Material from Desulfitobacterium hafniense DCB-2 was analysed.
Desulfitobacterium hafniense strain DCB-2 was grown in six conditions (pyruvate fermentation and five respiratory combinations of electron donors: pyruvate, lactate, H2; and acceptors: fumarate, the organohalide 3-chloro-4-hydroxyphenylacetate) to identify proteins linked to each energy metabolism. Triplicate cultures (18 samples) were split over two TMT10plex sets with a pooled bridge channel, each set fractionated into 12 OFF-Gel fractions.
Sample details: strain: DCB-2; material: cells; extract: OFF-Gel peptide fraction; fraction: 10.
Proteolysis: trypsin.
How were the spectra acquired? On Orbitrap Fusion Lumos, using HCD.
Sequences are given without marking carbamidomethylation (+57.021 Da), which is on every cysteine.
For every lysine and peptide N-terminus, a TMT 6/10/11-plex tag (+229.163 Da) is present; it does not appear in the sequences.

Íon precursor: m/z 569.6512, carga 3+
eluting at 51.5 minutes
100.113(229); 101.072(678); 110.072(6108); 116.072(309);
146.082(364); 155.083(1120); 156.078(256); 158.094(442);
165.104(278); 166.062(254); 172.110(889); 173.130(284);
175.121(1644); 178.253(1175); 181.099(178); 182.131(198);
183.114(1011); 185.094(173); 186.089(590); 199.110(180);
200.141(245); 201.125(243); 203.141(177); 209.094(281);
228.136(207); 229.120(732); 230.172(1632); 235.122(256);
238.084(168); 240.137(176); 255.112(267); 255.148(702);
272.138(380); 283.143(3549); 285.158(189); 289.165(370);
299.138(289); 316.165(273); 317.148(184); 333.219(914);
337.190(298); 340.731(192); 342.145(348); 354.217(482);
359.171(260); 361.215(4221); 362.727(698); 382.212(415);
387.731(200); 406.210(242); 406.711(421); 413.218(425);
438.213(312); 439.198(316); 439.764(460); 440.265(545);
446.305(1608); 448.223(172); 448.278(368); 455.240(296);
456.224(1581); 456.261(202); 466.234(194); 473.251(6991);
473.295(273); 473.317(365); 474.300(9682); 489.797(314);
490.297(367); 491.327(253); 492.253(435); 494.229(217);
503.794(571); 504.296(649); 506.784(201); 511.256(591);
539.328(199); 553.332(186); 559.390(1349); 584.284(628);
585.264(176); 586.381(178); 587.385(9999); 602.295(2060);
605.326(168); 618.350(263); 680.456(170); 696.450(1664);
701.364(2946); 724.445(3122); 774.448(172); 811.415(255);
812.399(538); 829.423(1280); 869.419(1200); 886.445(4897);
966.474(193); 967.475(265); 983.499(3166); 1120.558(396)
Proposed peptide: MIIHPGQVEPSNR
ID confidence: secure
Runners-up: none found
Protein match: Citryl-CoA lyase (Dhaf_3086, B8G048) | Position in protein: 220-232 | Species: Desulfitobacterium hafniense
Peak annotations:
Imm-Q: 101.072
Imm-H: 110.072
int. PG: 155.083
y1-NH3: 158.094
y1: 175.121
int. PS: 185.094
int. GQ: 186.089
int. QV-CO: 200.141
int. VE-CO: 201.125
int. QV: 228.136
int. VE: 229.120
intact tag: 230.172
int. HP: 235.122
y2-NH3: 272.138
int. PGQ: 283.143
int. GQV: 285.158
y2: 289.165
int. PSN: 299.138
a1: 333.219
y3-NH3: 359.171
b1: 361.215
b4^2: 362.727
int. PGQV: 382.212
y7-H2O^2: 406.210
b6^2: 439.764
a2: 446.305
y4-H2O: 455.240
y4-NH3: 456.224
y4: 473.251
b2: 474.300
y9^2: 492.253
b7^2: 503.794
b7^2 13C: 504.296
int. PGQVE: 511.256
b8^2: 553.332
a3: 559.390
y5-H2O: 584.284
y5-NH3: 585.264
b3: 587.385
y5: 602.295
a4: 696.450
y6: 701.364
b4: 724.445
y7-H2O: 811.415
y7-NH3: 812.399
y7: 829.423
y8-NH3: 869.419
y8: 886.445
y9-NH3: 966.474
y9: 983.499
y10: 1120.558